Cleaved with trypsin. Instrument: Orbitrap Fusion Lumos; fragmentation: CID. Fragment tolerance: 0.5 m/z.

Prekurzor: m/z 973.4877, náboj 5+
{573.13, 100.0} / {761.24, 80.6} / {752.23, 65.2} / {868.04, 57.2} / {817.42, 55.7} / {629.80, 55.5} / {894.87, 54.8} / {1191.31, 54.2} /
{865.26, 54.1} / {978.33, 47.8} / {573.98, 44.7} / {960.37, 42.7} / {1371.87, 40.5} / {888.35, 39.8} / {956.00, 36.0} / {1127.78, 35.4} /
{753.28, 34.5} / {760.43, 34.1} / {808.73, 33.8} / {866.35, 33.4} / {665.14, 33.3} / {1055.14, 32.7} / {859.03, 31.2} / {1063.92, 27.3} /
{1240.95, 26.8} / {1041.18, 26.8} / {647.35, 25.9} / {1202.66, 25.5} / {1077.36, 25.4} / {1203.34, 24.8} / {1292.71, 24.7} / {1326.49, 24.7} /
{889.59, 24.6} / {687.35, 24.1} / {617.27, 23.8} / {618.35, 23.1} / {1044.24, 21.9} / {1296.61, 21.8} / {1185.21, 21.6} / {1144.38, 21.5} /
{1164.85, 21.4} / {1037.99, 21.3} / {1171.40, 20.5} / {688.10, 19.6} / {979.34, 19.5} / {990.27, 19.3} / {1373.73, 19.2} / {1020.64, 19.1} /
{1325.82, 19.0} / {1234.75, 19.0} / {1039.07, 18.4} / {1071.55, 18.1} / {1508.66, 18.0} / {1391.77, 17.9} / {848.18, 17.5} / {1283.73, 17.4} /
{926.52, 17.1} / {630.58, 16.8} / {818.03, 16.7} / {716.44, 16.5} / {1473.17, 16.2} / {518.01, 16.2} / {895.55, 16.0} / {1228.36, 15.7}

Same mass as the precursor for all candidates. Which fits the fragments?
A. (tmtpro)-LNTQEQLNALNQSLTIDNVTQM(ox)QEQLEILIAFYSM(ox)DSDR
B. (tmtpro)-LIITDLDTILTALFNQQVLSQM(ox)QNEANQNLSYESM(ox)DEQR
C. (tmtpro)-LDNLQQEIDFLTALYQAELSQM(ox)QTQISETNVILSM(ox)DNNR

The peptide is (tmtpro)-LDNLQQEIDFLTALYQAELSQM(ox)QTQISETNVILSM(ox)DNNR (C). Series b and y, matched ions: 3 for A, 1 for B and 19 for C.

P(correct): 99%
Ion assignments: 518.01 [y4], 647.35 [b3], 665.14 [y5], 752.23 [y6], 753.28 [y6 M+1], 760.43 [b4], 865.26 [y7], 866.35 [y7 M+1], 888.35 [b5], 978.33 [y8], 979.34 [y8 M+1], 1077.36 [y9], 1127.78 [y19^2], 1171.40 [y20^2], 1296.61 [b20-H2O^2], 1373.73 [b9], 1391.77 [y24^2], 1473.17 [y25^2], 1508.66 [y13]